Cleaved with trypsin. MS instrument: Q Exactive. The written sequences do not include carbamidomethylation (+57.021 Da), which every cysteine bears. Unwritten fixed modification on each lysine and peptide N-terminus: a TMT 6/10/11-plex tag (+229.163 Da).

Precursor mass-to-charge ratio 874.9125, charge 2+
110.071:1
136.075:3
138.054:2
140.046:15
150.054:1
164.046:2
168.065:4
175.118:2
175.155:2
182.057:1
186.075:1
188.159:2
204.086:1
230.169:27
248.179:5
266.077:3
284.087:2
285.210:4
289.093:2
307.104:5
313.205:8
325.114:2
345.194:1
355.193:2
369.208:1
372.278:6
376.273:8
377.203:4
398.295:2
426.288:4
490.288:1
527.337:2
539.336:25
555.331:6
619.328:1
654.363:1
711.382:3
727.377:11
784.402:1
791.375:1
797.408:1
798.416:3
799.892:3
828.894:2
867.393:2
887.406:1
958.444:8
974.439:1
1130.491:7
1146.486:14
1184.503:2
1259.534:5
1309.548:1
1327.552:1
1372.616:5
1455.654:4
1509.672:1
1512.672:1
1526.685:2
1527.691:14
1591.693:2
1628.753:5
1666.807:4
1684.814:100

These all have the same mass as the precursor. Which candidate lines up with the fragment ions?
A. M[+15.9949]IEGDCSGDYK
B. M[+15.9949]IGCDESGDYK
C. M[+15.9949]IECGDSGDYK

(A)
b and y ions matched in the spectrum: 13 for A, 9 for B and 11 for C.

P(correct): 99%
Labelled peaks:
136.075: Y immonium
230.169: intact tag
376.273: y1
377.203: b1
426.288: b2-64
490.288: b2
539.336: y2
555.331: b3-64
619.328: b3
654.363: y3
711.382: y4
727.377: b5-64
791.375: b5
798.416: y5
887.406: b6-64
958.444: y6
974.439: b7-64
1130.491: y8
1146.486: b9-64
1259.534: y9
1309.548: b10-64
1372.616: y10